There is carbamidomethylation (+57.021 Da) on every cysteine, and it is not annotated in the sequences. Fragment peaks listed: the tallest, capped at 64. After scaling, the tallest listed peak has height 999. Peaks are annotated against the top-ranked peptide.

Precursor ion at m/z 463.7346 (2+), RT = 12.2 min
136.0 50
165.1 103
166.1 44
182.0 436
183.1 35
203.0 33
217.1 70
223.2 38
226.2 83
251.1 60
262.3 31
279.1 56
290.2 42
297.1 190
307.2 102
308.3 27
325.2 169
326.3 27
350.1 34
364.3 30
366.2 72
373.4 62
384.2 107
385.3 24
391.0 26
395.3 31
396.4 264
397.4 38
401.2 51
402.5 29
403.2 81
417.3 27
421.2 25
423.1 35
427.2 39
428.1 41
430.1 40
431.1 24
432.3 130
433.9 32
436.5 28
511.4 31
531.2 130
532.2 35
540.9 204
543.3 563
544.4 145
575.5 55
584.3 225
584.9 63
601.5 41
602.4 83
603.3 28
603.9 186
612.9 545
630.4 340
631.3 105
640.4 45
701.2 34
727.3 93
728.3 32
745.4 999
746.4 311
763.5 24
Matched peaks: 182.0 [y1 +Y] | 297.1 [y2 +D] | 384.2 [y3 +S] | 531.2 [y4 +F] | 226.2 [b2 +KP] | 325.2 [b3 +V] | 396.4 [b4 +A] | 543.3 [b5 +F] | 630.4 [b6 +S] | 745.4 [b7 +D] | 165.1 [y1-NH3] | 279.1 [y2-H2O] | 366.2 [y3-H2O] | 584.3 [y5-H2O] | 307.2 [b3-H2O] | 727.3 [b7-H2O] | 602.4 [y5 or a6] | 136.0 [imm Y] | 385.3 [y3 13C] | 397.4 [b4 13C] | 532.2 [y4 13C] | 544.4 [b5 13C] | 631.3 [b6 13C] | 746.4 [b7 13C]
Sequence: KPVAFSDY
Match probability: 0.99
Formula: C44H63N9O13 | Matched intensity: 66% | Bond coverage: 6 of 7 | Source protein: Prothrombin (F2, P00734) | Location: 470-477 | Taxon: Homo sapiens | Neutral mass: 925.455 Da | Termini: one end was not made by the enzyme | Order taken from the database: K1-P2

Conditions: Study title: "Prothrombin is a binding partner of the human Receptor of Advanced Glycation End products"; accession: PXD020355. The sample was sourced from Homo sapiens. The study searched for new binding partners of the receptor for advanced glycation end products (RAGE) in human plasma. It used pull-down assays with the RAGE ectodomain, separated the bound proteins by SDS-PAGE, and identified excised gel bands by LC-MS/MS. Each run is one gel spot or band from a pull-down experiment. Digest: trypsin. Acquisition: CID on LTQ Orbitrap. Low-resolution MS/MS; allow 0.5 m/z on fragment masses.